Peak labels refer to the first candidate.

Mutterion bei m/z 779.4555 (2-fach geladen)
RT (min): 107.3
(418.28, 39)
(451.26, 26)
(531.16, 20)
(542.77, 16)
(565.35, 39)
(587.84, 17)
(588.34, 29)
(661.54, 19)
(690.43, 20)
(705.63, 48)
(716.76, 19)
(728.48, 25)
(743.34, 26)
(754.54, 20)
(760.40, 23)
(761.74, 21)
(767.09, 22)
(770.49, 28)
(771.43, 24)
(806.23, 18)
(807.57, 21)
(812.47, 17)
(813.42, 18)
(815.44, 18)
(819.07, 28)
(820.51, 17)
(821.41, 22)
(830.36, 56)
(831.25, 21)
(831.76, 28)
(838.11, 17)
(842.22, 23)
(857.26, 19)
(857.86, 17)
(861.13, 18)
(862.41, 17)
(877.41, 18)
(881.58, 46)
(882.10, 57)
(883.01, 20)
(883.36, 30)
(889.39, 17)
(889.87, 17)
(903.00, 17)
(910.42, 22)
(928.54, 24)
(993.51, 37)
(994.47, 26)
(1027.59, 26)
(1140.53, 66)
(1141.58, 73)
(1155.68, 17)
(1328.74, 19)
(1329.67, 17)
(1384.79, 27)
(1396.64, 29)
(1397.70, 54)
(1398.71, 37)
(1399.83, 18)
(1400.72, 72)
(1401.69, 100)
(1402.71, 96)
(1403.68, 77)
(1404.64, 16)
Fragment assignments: y5 at 531.16, y7 +LV at 743.34, y8 +S at 830.36, y9 +Y at 993.51, y10 +F at 1140.53, b1 +(tmtpro)-L at 418.28, b2 +F at 565.35, b3 +Y at 728.48, b4 +S at 815.44, b5 +L at 928.54, b6 +V at 1027.59, b8 +GA at 1155.68, y8-H2O at 812.47, y8-NH3 at 813.42, b5-H2O at 910.42, precursor-H2O²⁺ at 770.49, y8 isotope at 831.25, y9 isotope at 994.47
Proposed peptide: (tmtpro)-LFYSLVGAVER
Confidence in the match: confident, 99%
Molecular formula: C67[13C]7H117N15[15N]2O19
Calculated monoisotopic mass: 1556.8887 Da
Mass error: +5.0 ppm
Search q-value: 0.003
Protein match: Calaxin (CLXN, F7C9E2)
Neutral mass: 1556.896 Da
Order not fixed by the main ion series: G7-A8, V9-R11

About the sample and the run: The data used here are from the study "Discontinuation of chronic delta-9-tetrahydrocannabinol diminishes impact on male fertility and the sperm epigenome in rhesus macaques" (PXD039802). organism=Macaca mulatta. Conditions of this sample: run type: fraction series; material: seminal fluid; mixed conditions: pre-THC, moderate THC, heavy THC and post-discontinuation samples plus pooled reference. Digestion was done with trypsin. Instrument used: Orbitrap Fusion. Fragment tolerance: 0.5 m/z.